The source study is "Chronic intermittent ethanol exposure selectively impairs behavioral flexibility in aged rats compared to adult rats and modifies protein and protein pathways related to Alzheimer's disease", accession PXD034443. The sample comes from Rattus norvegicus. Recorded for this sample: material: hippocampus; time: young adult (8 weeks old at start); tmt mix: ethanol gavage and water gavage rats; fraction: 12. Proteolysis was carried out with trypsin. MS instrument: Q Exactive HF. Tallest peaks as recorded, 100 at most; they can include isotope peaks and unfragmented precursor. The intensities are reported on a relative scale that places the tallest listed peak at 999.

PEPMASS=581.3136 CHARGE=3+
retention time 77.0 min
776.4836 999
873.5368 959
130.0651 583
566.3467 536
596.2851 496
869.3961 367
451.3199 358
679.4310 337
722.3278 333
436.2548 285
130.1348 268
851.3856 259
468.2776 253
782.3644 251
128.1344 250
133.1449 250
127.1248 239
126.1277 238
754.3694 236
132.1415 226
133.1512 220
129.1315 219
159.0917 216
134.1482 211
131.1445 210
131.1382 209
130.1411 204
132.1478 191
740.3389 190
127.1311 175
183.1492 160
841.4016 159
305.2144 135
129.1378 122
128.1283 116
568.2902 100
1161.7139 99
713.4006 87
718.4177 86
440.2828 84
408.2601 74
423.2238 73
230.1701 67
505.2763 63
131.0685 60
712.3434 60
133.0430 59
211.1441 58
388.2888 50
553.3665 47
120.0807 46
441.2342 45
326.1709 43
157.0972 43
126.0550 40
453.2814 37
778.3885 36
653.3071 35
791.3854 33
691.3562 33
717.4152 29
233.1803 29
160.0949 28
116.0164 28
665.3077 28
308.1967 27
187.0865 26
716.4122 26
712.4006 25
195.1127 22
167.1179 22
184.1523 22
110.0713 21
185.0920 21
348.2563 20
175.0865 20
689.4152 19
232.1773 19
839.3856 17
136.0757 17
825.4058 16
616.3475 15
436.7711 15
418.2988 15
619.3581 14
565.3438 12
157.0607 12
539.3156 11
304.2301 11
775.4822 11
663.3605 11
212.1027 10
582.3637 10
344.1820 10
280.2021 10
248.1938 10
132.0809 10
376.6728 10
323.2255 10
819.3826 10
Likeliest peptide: (tmtpro)-MC(cam)WSPPLDK(tmtpro)
Est. probability: 99%
Competing matches: nothing close
PTMs: a TMTpro tag on the N-terminus, carbamidomethylation on C2 and a TMTpro tag on K9; Chemical formula: C66[13C]14H126N14[15N]4O20S2; Precursor error: +0.1 ppm; Bond coverage: 8 of 8; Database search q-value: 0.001; Protein match: Glutaminase kidney isoform, mitochondrial (Gls, P13264); Organism: Rattus norvegicus; Neutral mass: 1740.919 Da; Specificity: one end was not made by the enzyme; Stretches of unproven order: none
Peaks accounted for: 126.13 reporter ion, 127.12 reporter ion, 127.13 reporter ion, 128.13 reporter ion, 128.13 reporter ion, 129.13 reporter ion, 129.14 reporter ion, 130.13 reporter ion, 130.14 reporter ion, 131.14 reporter ion, 131.14 reporter ion, 132.14 reporter ion, 132.15 reporter ion, 133.04 imm C(cam), 133.14 reporter ion, 133.15 reporter ion, 134.15 reporter ion, 157.10 SP-CO internal, 159.09 imm W, 160.09 imm W M+1, 167.12 PP-CO internal, 183.15 PL-CO internal, 184.15 PL-CO internal M+1, 185.09 SP internal, 195.11 PP internal, 211.14 PL internal, 305.21 intact tag, 308.20 PPL internal, 326.17 PLD internal, 408.26 a1+, 423.22 PPLD internal, 436.25 b1+, 451.32 y1+, 566.35 y2+, 568.29 a2+, 596.29 b2+, 679.43 y3+, 754.37 a3+, 776.48 y4+, 782.36 b3+, 841.40 a4+, 851.39 b4-H2O+, 869.40 b4+, 873.54 y5+